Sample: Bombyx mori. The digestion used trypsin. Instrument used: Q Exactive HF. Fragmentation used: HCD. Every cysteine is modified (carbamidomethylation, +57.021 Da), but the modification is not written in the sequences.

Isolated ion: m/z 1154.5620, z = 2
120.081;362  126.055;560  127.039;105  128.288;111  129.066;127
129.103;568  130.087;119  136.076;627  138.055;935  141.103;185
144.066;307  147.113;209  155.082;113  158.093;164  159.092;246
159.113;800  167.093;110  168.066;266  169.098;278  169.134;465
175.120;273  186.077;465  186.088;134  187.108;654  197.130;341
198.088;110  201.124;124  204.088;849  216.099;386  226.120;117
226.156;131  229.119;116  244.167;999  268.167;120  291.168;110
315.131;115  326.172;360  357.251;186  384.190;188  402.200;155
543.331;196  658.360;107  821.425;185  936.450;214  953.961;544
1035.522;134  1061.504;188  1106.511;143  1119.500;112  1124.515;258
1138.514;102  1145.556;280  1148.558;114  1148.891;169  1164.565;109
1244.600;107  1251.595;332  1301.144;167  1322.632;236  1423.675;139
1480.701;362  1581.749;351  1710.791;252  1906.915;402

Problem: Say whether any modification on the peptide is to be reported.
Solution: No, none.

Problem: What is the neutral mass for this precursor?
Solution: 2307.109 Da, from (m/z − 1.00728) × 2.

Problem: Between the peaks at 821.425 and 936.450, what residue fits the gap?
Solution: gap=115.025; residue=aspartate (D); residue mass=115.027

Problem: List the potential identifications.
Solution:
1. SVSQPVETGTASEVDYDWLPK - almost certain, 99%

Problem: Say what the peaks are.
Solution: y1 147.113, y2 244.167, y3 357.251, y4 543.331, y5 658.360, y6 821.425, y7 936.450, y8 1035.522, y9 1164.565, y10 1251.595, y11 1322.632, y12 1423.675, y13 1480.701, y14 1581.749, y15 1710.791, y17 1906.915, y17²⁺ 953.961, y19²⁺ 1061.504, b2 187.108, b4 402.200, y1-H2O 129.103, y1-NH3 130.087, y2-H2O 226.156, b2-H2O 169.098, b4-H2O 384.190, a2 159.113, precursor-H2O²⁺ 1145.556, int(PV-CO) 169.134, int(PV) 197.130, int(SQ-H2O) 198.088, int(VE-CO) 201.124, int(SQ) 216.099, int(QP) 226.120, int(VE) 229.119, int(PVE) 326.172, imm(Y) 136.076, imm(W) 159.092